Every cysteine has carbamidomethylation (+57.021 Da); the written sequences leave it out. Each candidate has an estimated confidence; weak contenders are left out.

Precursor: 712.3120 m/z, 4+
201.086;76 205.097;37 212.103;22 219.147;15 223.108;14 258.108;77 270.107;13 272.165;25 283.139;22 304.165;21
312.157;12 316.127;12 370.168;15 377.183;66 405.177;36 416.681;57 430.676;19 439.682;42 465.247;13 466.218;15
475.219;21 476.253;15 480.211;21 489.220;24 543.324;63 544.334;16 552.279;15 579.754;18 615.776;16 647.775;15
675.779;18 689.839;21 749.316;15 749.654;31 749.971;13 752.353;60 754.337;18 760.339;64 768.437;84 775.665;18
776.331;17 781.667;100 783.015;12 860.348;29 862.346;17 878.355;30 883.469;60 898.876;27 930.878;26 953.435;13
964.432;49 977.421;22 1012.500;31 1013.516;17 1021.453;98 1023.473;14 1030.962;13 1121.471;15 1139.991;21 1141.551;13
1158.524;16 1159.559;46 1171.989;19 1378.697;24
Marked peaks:
304.165	y2
552.279	y4
752.353	y6
964.432	y8
1021.453	y9
1158.524	y10
579.754	y10^2
862.346	y15^2
930.878	y16^2
749.316	y21^3
1171.989	y22^2
781.667	y22^3
201.086	b2
258.108	b3
405.177	b4
898.876	y16-CH4SO^2
1139.991	y22-CH4SO^2
377.183	a4
212.103	PGG internal
270.107	GPD internal
283.139	PGGA internal
749.654	y21^3 isotope
Top candidate: AEGFVPGGASLHNCM[+15.9949]SGHGPDAETFER [confident]
Mods: oxidation on M15
Intensity explained: 44%
Bond coverage: 13 of 26
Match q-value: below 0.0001
Observed mass: 2845.219 Da

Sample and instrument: This sample is of Cupriavidus metallidurans CH34 origin. Experimental condition: medium: Tris-buffered mineral salt medium with sodium gluconate. Digested with trypsin. Instrument used: Orbitrap Exploris 480. Fragmentation used: HCD.